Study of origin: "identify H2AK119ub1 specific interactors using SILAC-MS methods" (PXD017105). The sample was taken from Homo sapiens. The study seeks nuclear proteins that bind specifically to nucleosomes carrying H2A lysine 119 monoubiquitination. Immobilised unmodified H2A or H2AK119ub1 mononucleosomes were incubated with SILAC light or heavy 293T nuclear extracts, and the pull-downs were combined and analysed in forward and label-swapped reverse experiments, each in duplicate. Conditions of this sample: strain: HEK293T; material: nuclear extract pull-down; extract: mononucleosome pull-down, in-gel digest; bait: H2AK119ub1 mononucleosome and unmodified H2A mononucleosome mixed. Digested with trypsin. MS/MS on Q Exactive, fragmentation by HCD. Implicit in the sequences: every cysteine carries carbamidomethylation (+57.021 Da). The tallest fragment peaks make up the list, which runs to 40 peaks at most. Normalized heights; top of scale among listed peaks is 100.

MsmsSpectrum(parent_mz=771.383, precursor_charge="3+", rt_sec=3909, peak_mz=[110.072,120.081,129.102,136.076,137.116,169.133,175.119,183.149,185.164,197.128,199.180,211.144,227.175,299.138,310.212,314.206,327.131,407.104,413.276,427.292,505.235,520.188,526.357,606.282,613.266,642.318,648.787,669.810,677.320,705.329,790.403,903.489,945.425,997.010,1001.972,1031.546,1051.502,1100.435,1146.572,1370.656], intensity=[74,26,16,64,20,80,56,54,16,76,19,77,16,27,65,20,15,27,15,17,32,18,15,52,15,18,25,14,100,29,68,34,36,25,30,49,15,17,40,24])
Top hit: LPVICMDISHDGALIATGSADR
Certainty: 0.99
PTMs: only the fixed ones | Chemical formula: C97H162N28O33S2 | Calculated mass: 2311.1301 Da | Intensity explained: 77% | Bonds covered: 14 of 21 | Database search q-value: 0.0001 | Protein match: WD repeat-containing protein 3 (WDR3, Q9UNX4) | Protein positions: 592-613 | Residues the ladder does not order: L1-P2, C5-I8, G18-D21
Annotated peaks:
  677.320 y7
  169.133 internal-PV-CO
  211.144 b2
  197.128 internal-PV
  110.072 immonium H
  790.403 y8
  310.212 b3
  175.119 y1
  183.149 a2
  606.282 y6
  1031.546 y11
  1146.572 y12
  945.425 y18^2+
  903.489 y9
  505.235 y5
  1001.972 y19^2+
  705.329 b13^2+
  407.104 internal-CMD
  1370.656 y14
  199.180 internal-LI-CO
  520.188 internal-ICMD
  642.318 y13^2+
  227.175 internal-LI
  1051.502 y20^2+
  669.810 b12^2+